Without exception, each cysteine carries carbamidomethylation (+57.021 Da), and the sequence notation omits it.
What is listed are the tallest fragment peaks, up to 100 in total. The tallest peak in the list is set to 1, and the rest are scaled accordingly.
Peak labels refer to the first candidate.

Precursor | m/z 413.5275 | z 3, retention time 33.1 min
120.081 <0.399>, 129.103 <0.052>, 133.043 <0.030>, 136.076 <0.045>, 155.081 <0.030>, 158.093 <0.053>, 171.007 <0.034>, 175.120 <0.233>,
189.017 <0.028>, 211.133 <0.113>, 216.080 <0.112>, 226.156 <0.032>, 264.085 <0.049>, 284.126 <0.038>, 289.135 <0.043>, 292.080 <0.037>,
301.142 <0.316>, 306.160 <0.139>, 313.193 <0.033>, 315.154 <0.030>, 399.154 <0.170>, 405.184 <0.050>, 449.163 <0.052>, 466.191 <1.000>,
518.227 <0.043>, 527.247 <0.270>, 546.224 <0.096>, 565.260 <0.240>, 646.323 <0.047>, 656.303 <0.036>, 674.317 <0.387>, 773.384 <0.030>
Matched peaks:
| m/z | ion |
|---|---|
| 175.12 | y1 +R |
| 306.16 | y2 +M |
| 466.19 | y3 +C |
| 565.26 | y4 +V |
| 226.16 | b2 +KP |
| 527.25 | b5 +GED |
| 674.32 | b6 +F |
| 773.38 | b7 +V |
| 158.09 | y1-NH3 |
| 289.14 | y2-NH3 |
| 449.16 | y3-NH3 |
| 656.30 | b6-H2O |
| 646.32 | a6 |
| 155.08 | internal PG |
| 264.09 | internal CM-CO |
| 284.13 | internal PGE |
| 292.08 | internal CM |
| 399.15 | internal PGED |
| 546.22 | internal PGEDF |
| 120.08 | imm(F) |
| 133.04 | imm(C(cam)) |
Suggested sequence: KPGEDFVCMR [confident, 99%]
Modified residues: only the fixed ones
Molecular formula: C52H83N15O16S2
Taxon: Brucella abortus
Order taken from the database: K1-P2, G3-D5

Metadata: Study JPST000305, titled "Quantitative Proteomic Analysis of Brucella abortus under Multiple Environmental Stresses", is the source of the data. Species: Brucella abortus. Sample details: strain: 104-M; material: cells. Digestion was done with trypsin. The measurements were made on Q Exactive.